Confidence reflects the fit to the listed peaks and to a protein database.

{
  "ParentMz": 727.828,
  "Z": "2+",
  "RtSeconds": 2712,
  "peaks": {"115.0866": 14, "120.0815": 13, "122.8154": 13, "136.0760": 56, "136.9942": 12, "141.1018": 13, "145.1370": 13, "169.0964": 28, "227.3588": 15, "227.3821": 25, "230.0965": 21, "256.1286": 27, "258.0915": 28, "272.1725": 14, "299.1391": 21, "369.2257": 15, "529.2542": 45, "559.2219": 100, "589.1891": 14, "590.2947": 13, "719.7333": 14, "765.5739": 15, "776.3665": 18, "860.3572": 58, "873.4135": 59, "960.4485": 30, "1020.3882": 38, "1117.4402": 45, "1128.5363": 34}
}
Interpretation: [-17.0265]-QLLPC[+57.0215]SEDC[+57.0215]PPR - 90%
PTMs: cyclisation to pyroglutamate on the N-terminus, carbamidomethylation on C5 and carbamidomethylation on C9
Molecular formula: C60H95N17O21S2
Monoisotopic mass: 1453.6330 Da
Cleavages seen: 6 of 11
Taxon: Homo sapiens
Measured neutral mass: 1453.641 Da
Assigned peaks: 559.2219 y9(2+) | 860.3572 y7 | 529.2542 y4 | 1117.4402 y9 | 1020.3882 y8 | 369.2257 y3 | 589.1891 int(PC[+57.0215]SED) | 272.1725 y2

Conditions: Species of origin: Homo sapiens. Sample details: strain: ARPE-19; material: late endosomes; genotype: wild type. Protease for the digest: trypsin. The data come from Q Exactive HF.